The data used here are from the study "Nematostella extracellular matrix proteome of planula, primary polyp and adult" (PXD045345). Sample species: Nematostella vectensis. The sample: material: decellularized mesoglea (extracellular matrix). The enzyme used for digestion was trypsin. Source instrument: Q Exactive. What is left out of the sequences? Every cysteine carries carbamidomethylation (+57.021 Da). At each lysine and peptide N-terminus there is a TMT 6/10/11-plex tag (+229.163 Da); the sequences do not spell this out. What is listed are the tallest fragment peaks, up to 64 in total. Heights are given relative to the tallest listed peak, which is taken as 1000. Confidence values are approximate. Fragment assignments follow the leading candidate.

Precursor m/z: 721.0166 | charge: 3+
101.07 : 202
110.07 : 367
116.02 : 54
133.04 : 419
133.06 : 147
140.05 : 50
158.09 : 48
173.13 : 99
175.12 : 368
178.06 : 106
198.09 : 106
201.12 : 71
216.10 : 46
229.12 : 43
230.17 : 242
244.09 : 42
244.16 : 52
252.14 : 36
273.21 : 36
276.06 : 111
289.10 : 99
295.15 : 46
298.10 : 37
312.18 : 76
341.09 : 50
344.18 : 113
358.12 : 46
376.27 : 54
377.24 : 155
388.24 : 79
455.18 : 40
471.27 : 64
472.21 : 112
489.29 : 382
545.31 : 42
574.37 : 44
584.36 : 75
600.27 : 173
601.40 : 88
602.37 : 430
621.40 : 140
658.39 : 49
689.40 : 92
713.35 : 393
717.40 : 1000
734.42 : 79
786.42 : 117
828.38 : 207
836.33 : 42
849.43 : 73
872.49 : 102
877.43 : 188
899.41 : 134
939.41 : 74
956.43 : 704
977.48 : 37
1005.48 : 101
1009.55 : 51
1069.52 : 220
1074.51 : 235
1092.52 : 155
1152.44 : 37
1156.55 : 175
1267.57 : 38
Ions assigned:
- 175.12: y1 +R
- 312.18: y2 +H
- 472.21: y3 +C
- 600.27: y4 +Q
- 713.35: y5 +I
- 828.38: y6 +D
- 899.41: y7 +A
- 956.43: y8 +G
- 1069.52: y9 +L
- 1156.55: y10 +S
- 388.24: b2 +AS
- 489.29: b3 +T
- 602.37: b4 +L
- 717.40: b5 +D
- 877.43: b6 +C
- 1005.48: b7 +Q
- 1092.52: b8 +S
- 158.09: y1-NH3
- 295.15: y2-NH3
- 455.18: y3-NH3
- 939.41: y8-NH3
- 1267.57: y11-NH3
- 471.27: b3-H2O
- 584.36: b4-H2O
- 1074.51: b8-H2O
- 273.21: a1
- 574.37: a4
- 689.40: a5
- 849.43: a6
- 173.13: SL-CO internal
- 198.09: QS-H2O internal
- 201.12: SL internal
- 216.10: QS internal
- 229.12: LD internal
- 244.09: GAD internal
- 276.06: DC internal
- 289.10: CQ internal
- 298.10: CH internal
- 101.07: immonium Q
- 110.07: immonium H
- 133.04: immonium C(cam)
- 230.17: cleaved tag
Matches:
  ASTLDCQSLGADIQCHR | confident, 99%
Mods: only the fixed ones; Mass error: +1.2 ppm; Cleavages seen: 15 of 16; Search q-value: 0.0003; Protein: CLIC N-terminal domain-containing protein (NEMVEDRAFT_v1g242968, A7S5C0); Protein positions: 15-31; Taxon: Nematostella vectensis